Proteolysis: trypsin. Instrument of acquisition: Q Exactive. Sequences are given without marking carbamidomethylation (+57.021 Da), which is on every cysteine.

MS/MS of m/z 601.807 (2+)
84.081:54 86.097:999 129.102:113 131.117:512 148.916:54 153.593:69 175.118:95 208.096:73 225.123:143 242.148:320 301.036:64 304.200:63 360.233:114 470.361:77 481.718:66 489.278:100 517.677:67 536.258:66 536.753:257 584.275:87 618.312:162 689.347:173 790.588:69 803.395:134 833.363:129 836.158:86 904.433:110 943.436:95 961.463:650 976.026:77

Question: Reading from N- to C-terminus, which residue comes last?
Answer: Lysine, written K.

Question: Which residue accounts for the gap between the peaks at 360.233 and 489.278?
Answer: A difference of 129.045 is observed; it matches glutamate (E), residue mass 129.043.

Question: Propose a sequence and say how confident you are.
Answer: LQGTNAEEGRK - 0.99

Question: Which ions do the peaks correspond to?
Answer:
m/z 84.08: imm K-NH3
m/z 86.10: imm L/I
m/z 129.10: y1-H2O
m/z 225.12: b2-NH3
m/z 242.15: b2
m/z 360.23: y3
m/z 489.28: y4
m/z 536.26: y10-H2O 2+
m/z 536.75: y10-NH3 2+
m/z 618.31: y5
m/z 689.35: y6
m/z 803.40: y7
m/z 904.43: y8
m/z 943.44: y9-H2O
m/z 961.46: y9

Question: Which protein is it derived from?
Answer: Succinate--CoA ligase [ADP-forming] subunit beta (sucC, A0A0K2G945), residues 352 to 362.

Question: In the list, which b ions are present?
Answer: b2.

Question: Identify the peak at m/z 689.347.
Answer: You are looking at y6 at m/z 689.347, which corresponds to the last 6 residues (AEEGRK), charge 1+.